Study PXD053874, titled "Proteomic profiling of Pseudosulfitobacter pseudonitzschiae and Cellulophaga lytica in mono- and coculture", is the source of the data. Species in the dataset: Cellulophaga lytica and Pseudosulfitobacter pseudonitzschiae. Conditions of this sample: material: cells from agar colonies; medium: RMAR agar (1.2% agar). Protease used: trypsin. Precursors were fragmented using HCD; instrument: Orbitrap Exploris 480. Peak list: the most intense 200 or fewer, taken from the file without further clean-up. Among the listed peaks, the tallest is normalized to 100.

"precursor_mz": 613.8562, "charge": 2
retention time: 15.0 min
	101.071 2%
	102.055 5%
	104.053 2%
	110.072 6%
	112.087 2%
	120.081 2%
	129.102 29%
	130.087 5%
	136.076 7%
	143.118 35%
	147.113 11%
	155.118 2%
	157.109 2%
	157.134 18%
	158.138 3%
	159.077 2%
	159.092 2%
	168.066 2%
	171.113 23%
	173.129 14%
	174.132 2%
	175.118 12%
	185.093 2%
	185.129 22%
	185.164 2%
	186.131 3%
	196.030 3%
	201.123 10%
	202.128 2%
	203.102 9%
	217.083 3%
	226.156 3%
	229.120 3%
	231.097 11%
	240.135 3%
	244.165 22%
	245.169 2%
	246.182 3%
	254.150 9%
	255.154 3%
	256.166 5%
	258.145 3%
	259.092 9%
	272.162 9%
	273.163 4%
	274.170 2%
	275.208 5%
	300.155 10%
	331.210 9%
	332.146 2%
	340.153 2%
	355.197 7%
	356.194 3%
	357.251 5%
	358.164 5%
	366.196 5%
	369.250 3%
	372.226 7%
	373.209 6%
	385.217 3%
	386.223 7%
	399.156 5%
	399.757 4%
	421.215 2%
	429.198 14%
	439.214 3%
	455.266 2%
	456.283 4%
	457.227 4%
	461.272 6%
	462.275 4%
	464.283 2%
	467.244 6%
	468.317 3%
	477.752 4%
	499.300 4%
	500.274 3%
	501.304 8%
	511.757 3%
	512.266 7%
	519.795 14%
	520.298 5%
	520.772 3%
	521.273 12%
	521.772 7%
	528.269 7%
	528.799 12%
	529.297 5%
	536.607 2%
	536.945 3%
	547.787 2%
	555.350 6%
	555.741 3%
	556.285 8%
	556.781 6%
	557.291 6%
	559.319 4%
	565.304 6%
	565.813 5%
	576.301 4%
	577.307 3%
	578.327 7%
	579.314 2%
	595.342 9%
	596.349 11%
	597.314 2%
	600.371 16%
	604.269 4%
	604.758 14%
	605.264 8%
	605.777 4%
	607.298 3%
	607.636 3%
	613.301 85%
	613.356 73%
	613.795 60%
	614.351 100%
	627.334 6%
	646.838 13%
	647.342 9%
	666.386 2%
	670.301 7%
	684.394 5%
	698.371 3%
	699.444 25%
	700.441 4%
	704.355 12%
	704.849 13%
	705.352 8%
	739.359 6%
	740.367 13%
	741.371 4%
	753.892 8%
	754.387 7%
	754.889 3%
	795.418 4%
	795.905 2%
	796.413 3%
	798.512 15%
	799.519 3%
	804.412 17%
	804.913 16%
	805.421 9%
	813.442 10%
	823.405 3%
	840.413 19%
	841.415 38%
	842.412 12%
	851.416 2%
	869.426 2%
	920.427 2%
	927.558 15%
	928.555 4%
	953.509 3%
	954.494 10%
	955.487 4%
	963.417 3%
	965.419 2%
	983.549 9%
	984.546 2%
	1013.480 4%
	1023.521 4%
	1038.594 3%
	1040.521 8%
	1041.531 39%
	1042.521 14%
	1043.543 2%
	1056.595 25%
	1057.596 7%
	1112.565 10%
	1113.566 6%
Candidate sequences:
1) AVEEVVVKEPK | 99%
Elemental formula: C55H95N13O18
Mass error: +4.9 ppm
Explained intensity: 26%
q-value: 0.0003
Residues whose order the peaks leave open: A1-V2
Explained peaks: {"102.055": "immonium E", "129.102": "y1-H2O+", "130.087": "y1-NH3+", "143.118": "a2+", "147.113": "y1+", "171.113": "b2+", "226.156": "y2-H2O+", "244.165": "y2+", "245.169": "y2+ isotope", "272.162": "a3+", "273.163": "a3+ isotope", "300.155": "b3+", "340.153": "internal VEE-H2O", "355.197": "y3-H2O+", "358.164": "internal VEE", "373.209": "y3+", "399.757": "y7++", "429.198": "b4+", "456.283": "internal VVKE", "457.227": "internal VEEV", "464.283": "y8++", "500.274": "a5+", "501.304": "y4+", "519.795": "y9-H2O++", "520.298": "y9-H2O++ isotope", "528.269": "b5+", "528.799": "y9++", "529.297": "y9++ isotope", "600.371": "y5+", "627.334": "b6+", "699.444": "y6+", "798.512": "y7+", "799.519": "y7+ isotope", "927.558": "y8+", "928.555": "y8+ isotope", "983.549": "b9+", "984.546": "b9+ isotope", "1038.594": "y9-H2O+", "1056.595": "y9+", "1057.596": "y9+ isotope"}